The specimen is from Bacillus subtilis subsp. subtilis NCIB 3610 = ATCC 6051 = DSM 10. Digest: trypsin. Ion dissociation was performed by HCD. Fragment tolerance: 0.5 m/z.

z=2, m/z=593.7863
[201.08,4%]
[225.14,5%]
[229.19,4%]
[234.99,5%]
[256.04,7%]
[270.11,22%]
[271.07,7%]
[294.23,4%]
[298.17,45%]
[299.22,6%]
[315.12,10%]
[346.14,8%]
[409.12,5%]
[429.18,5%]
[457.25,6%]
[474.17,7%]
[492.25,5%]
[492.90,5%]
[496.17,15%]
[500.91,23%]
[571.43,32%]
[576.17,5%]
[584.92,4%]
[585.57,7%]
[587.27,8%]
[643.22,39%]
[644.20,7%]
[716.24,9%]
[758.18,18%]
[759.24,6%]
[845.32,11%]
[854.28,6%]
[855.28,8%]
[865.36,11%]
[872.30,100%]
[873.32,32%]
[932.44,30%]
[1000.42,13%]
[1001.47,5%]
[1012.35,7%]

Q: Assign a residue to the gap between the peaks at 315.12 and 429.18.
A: A residue mass of 114.04, that of asparagine (N), matches the observed gap of 114.06.

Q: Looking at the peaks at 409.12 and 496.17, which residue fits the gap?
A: The gap is 87.05, which matches serine (S), residue mass 87.03.

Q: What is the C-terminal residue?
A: R = arginine.

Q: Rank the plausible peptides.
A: WKNDFSYAR
Assignment confidence: confident, 99%

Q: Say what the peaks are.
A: y3 +YAR = 409.12, y4 +S = 496.17, y5 +F = 643.22, y6 +D = 758.18, y7 +N = 872.30, y8 +K = 1000.42, y8^2+ = 500.91, b2 +WK = 315.12, b3 +N = 429.18, b5^2+ +DF = 346.14, b8 +SYA = 1012.35, y7-18 = 854.28, y7-17 = 855.28, b2-17 = 298.17, precursor-18^2+ = 584.92, y5 iso1 = 644.20, y6 iso1 = 759.24, y7 iso1 = 873.32, y8 iso1 = 1001.47

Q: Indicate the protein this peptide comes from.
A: SPbeta prophage-derived glycosyltransferase SunS (sunS, O31986), residues 112 to 120.